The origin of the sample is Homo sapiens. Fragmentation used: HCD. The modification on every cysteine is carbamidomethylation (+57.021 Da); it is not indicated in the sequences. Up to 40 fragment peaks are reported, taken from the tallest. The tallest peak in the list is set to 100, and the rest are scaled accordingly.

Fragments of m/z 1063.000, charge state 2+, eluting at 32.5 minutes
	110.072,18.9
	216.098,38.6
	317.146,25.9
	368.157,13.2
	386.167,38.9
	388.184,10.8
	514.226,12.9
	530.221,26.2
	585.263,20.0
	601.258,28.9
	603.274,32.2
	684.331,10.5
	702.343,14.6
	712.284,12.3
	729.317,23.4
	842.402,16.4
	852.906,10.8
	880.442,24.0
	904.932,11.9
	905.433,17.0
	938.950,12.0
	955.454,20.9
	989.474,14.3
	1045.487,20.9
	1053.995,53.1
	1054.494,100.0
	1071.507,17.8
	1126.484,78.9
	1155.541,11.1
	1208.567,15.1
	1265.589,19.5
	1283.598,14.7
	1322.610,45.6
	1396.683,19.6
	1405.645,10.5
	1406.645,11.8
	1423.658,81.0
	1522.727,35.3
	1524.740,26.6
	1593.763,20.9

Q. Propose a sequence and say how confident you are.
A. SQTSQAVTGGHTQIQAGSHTE
Estimated confidence: very high

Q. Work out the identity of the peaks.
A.
386.167 y3
530.221 y5
601.258 y6
729.317 y7
842.402 y8
1071.507 y10
1208.567 y11
1265.589 y12
1322.610 y13
1423.658 y14
1522.727 y15
1593.763 y16
904.932 y18 2+
955.454 y19 2+
216.098 b2
317.146 b3
603.274 b6
702.343 b7
1054.494 b11
1155.541 b12
1283.598 b13
1396.683 b14
1524.740 b15
938.950 b19 2+
989.474 b20 2+
368.157 y3-H2O
712.284 y7-NH3
1405.645 y14-H2O
852.906 y17-NH3 2+
514.226 b5-H2O
585.263 b6-H2O
684.331 b7-H2O
1053.995 precursor-H2O 2+
388.184 internal TSQA
110.072 H immonium
905.433 y18 2+ isotope
1406.645 y14-H2O isotope

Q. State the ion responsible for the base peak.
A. The peak at m/z 1054.494 comes from b11, that is, the first 11 residues (SQTSQAVTGGH), charge 1+.